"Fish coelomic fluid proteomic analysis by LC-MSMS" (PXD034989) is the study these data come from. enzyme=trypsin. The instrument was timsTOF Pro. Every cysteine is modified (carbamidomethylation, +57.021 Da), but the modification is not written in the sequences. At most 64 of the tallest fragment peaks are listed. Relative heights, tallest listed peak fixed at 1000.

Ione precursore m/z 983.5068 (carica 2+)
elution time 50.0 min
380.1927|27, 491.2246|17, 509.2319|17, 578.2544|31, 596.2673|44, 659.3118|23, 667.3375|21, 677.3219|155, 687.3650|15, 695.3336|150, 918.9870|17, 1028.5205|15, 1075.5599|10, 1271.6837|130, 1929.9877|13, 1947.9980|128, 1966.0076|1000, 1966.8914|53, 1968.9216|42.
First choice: EHLESVPVSTTVTQDVPK [90%]
Mods: none | Monoisotopic mass: 1965.0055 Da | Mass error: -3.3 ppm | Cleavages seen: 7 of 17 | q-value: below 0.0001 | Source protein: Fibronectin (FN1, A0A673Z724) | Residues: 1259-1276 | Measured neutral mass: 1964.999 Da
Explained peaks:
b3: 380.1927
b4-H2O: 491.2246
b4: 509.2319
b5-H2O: 578.2544
b5: 596.2673
a6: 667.3375
b6-H2O: 677.3219
y6: 687.3650
b6: 695.3336
y17(2+): 918.9870
y10: 1075.5599
y12: 1271.6837
precursor: 1966.0076